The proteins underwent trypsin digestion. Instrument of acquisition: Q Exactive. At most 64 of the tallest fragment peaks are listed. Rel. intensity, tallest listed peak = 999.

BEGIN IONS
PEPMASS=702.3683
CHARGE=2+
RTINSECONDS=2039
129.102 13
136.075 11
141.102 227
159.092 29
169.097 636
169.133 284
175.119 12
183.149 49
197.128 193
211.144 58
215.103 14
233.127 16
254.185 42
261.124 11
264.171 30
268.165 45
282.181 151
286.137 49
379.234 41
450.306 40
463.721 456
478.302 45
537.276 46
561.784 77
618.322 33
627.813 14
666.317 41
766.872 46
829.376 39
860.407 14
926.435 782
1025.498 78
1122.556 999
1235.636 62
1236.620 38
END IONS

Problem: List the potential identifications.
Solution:
#1 APIPVPYEQFSR - very high, 99%

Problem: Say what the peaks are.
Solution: 136.08 is imm Y, 141.10 is a2, 169.10 is b2, 169.13 is int(PV-CO), 175.12 is y1, 183.15 is int(PI-CO), 197.13 is int(PV), 211.14 is int(PI), 233.13 is int(PY-CO), 254.19 is a3, 261.12 is int(PY), 264.17 is b3-H2O, 282.18 is b3, 379.23 is b4, 450.31 is a5, 463.72 is y7++, 478.30 is b5, 537.28 is y4, 561.78 is y9++, 618.32 is y10++, 666.32 is y5, 829.38 is y6, 926.44 is y7, 1025.50 is y8, 1122.56 is y9, 1235.64 is y10

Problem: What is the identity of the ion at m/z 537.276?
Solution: The peak at m/z 537.276 is the ion y4, which here means the last 4 residues (QFSR), charge 1+.